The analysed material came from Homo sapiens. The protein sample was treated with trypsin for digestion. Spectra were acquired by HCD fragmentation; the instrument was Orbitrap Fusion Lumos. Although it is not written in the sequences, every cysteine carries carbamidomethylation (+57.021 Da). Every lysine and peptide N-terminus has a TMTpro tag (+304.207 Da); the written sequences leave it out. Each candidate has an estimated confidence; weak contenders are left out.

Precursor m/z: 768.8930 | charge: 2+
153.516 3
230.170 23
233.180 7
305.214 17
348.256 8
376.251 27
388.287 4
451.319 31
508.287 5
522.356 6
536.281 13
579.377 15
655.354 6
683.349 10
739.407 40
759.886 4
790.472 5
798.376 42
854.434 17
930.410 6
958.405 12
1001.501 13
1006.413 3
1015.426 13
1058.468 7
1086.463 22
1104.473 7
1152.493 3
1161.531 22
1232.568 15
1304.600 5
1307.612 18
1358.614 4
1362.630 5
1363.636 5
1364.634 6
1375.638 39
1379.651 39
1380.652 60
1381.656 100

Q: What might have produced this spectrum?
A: ACFDCGAK, probability 0.99

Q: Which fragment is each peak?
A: 305.214 whole tag, 348.256 a1, 376.251 b1, 451.319 y1, 508.287 a2, 522.356 y2, 536.281 b2, 579.377 y3, 655.354 a3, 683.349 b3, 739.407 y4, 759.886 precursor-H2O++, 798.376 b4, 854.434 y5, 930.410 a5, 958.405 b5, 1001.501 y6, 1015.426 b6, 1058.468 a7, 1086.463 b7, 1161.531 y7

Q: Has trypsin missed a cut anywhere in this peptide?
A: None present.

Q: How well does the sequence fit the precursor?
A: Calculated m/z: 768.8934; error: -0.5 ppm.

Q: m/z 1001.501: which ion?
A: The m/z 1001.501 peak is y6, meaning the last 6 residues (FDCGAK), charge 1+.

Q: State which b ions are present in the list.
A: b1, b2, b3, b4, b5, b6 and b7.